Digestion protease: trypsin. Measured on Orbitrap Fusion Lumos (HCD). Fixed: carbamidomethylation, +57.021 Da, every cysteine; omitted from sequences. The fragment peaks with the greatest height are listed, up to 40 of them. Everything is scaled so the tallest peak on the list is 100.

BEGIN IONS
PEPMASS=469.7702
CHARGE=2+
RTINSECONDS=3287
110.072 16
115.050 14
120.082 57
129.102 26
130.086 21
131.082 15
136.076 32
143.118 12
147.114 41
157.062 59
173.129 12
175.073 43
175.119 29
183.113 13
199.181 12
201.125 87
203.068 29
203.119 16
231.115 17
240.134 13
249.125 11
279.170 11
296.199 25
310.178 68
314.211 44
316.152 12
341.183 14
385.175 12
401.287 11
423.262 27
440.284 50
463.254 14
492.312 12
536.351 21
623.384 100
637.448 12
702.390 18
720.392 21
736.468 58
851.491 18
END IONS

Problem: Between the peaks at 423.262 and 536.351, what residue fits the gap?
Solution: Difference 113.089, in line with leucine or isoleucine (L/I) (residue mass 113.084).

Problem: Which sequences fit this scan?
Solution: {"SN[Deamidated]ISLLYK": "99%"}

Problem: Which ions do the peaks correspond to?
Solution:
* 623.384 = y5
* 201.125 = int(IS)
* 310.178 = y2
* 736.468 = y6
* 314.211 = int(ISL)
* 175.073 = a2
* 147.114 = y1
* 136.076 = imm. Y
* 203.068 = b2
* 423.262 = y3
* 129.102 = y1-H2O
* 296.199 = int(ISL-H2O)
* 536.351 = y4
* 130.086 = y1-NH3
* 851.491 = y7
* 183.113 = int(IS-H2O)
* 173.129 = int(IS-CO)
* 385.175 = b4-H2O
* 316.152 = b3

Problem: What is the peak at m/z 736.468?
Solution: The identity of the m/z 736.468 peak is y6: the last 6 residues (ISLLYK), charge 1+.